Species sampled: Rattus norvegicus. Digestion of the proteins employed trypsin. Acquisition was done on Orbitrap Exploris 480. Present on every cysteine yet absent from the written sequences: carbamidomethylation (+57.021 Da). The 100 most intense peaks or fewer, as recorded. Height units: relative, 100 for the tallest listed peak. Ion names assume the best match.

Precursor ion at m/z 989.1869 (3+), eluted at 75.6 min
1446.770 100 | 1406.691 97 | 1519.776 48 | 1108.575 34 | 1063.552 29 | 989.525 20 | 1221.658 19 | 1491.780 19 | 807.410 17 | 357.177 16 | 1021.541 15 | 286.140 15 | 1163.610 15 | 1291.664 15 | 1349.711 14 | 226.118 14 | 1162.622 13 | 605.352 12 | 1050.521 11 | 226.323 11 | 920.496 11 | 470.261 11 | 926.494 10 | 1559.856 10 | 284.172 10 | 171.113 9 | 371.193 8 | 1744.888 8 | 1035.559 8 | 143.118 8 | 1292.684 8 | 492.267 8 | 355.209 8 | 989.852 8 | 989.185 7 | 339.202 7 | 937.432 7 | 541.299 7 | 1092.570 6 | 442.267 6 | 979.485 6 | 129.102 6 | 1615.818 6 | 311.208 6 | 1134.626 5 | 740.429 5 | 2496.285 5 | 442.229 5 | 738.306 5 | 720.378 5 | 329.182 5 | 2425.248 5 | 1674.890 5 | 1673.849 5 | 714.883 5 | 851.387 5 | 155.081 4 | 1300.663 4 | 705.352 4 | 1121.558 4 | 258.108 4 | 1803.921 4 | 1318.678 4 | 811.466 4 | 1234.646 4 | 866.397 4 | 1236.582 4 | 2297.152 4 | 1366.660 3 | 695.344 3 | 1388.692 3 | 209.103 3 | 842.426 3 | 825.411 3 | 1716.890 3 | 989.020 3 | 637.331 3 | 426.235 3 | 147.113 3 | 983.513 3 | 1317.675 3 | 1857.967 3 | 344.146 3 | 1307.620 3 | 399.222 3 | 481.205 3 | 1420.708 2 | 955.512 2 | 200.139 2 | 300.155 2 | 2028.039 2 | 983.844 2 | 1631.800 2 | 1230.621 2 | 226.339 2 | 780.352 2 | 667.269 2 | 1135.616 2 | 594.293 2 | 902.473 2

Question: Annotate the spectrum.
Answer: [(147.113, "y1 +K"), (284.172, "y2 +H"), (355.209, "y3 +A"), (492.267, "y4 +H"), (605.352, "y5 +L"), (720.378, "y6 +D"), (807.410, "y7 +S"), (920.496, "y8 +L"), (1021.541, "y9 +T"), (1108.575, "y10 +S"), (1221.658, "y11 +L"), (1292.684, "y12 +A"), (1349.711, "y13 +G"), (1446.770, "y14 +P"), (1559.856, "y15 +L"), (1674.890, "y16 +D"), (1803.921, "y17 +E"), (902.473, "y17²⁺"), (2297.152, "y22"), (2425.248, "y23 +K"), (2496.285, "y24 +A"), (171.113, "b2 +VA"), (286.140, "b3 +D"), (357.177, "b4 +A"), (470.261, "b5 +L"), (541.299, "b6 +A"), (740.429, "b8 +KA"), (811.466, "b9 +A"), (926.494, "b10 +D"), (1063.552, "b11 +H"), (1162.622, "b12 +V"), (1291.664, "b13 +E"), (1406.691, "b14 +D"), (1519.776, "b15 +L"), (1673.849, "b17 +PG"), (1744.888, "b18 +A"), (1857.967, "b19 +L"), (129.102, "y1-H2O"), (714.883, "y14-H2O²⁺"), (637.331, "b13-H2O²⁺"), (1388.692, "b14-H2O"), (2028.039, "b21-H2O"), (143.118, "a2"), (329.182, "a4"), (442.267, "a5"), (1035.559, "a11"), (1134.626, "a12"), (1491.780, "a15"), (1716.890, "a18"), (983.513, "prec-NH3³⁺"), (989.185, "prec³⁺"), (155.081, "internal PG"), (200.139, "internal AK"), (209.103, "internal HA"), (226.118, "internal PGA"), (258.108, "internal ADA"), (300.155, "internal DAL"), (339.202, "internal LPGA"), (344.146, "internal VED"), (371.193, "internal ADAL"), (426.235, "internal PGALS"), (481.205, "internal DHVE"), (983.844, "prec-NH3³⁺ M+1"), (989.525, "prec³⁺ M+1"), (989.852, "prec³⁺ M+2")]

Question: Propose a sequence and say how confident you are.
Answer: VADALAKAADHVEDLPGALSTLSDLHAHK
Conf.: 99%